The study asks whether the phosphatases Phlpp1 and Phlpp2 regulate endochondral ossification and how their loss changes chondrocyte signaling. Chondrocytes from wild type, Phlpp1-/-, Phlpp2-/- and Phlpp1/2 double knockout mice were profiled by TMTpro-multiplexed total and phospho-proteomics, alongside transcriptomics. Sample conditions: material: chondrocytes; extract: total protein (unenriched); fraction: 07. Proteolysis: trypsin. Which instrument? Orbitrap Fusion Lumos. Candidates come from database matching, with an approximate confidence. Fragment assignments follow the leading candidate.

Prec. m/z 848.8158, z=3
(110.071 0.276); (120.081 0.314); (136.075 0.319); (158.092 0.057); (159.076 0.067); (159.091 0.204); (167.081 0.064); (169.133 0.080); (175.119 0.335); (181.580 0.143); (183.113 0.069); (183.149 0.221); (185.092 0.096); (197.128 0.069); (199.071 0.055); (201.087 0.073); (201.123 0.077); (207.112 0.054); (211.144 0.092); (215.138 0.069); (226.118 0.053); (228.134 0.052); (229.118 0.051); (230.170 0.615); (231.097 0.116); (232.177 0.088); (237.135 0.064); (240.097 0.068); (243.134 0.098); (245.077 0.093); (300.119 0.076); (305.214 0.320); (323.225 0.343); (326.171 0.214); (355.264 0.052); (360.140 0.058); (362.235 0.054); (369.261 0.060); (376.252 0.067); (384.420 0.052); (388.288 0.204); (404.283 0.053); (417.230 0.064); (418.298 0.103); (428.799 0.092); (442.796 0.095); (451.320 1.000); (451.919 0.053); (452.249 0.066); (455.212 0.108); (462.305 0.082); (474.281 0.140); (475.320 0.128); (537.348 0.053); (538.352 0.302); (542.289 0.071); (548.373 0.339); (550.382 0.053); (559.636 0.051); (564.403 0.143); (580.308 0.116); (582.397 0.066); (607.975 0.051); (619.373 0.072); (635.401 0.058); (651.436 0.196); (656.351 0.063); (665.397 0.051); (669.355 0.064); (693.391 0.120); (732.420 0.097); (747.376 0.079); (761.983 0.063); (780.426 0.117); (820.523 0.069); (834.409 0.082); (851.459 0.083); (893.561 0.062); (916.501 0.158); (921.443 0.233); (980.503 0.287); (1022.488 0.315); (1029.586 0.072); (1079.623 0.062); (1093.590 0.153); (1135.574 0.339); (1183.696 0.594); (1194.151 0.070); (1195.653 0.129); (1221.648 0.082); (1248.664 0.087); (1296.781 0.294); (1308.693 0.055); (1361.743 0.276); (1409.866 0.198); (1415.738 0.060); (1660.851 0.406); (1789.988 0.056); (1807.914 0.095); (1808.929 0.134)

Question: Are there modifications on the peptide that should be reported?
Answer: Yes, the peptide is modified: a TMTpro tag on the N-terminus and a TMTpro tag on K1.

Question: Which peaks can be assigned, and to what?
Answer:
175.119  y1 +R
474.281  y3 +LW
747.376  y6 +SGE
834.409  y7 +S
921.443  y8 +S
1022.488  y9 +T
1135.574  y10 +L
1248.664  y11 +L
1361.743  y12 +L
1660.851  y15 +PSD
1807.914  y16 +F
369.261  b1++ +[TMTpro]-K[TMTpro]
442.796  b2++ +F
1183.696  b5 +PSD
1296.781  b6 +L
1409.866  b7 +L
761.983  b8++ +L
158.092  y1-NH3
300.119  int PSD
120.081  imm(F)
159.091  imm(W)
305.214  intact tag
1808.929  y16 M+1

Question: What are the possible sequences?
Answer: [TMTpro]-K[TMTpro]FPSDLLLTSSSGELWR
Confidence: 99%
Lower-ranked matches: n/a
Probable co-eluting peptide: [TMTpro]-M[Oxidation]QLSAELQSDTEEILSK[TMTpro] [z=3] - y1 451.320, y2 538.352, b2 580.308, y3 651.436, b3 693.391, b4 780.426, b5 851.459, y5 893.561, b6 980.503, b7 1093.590, b8 1221.648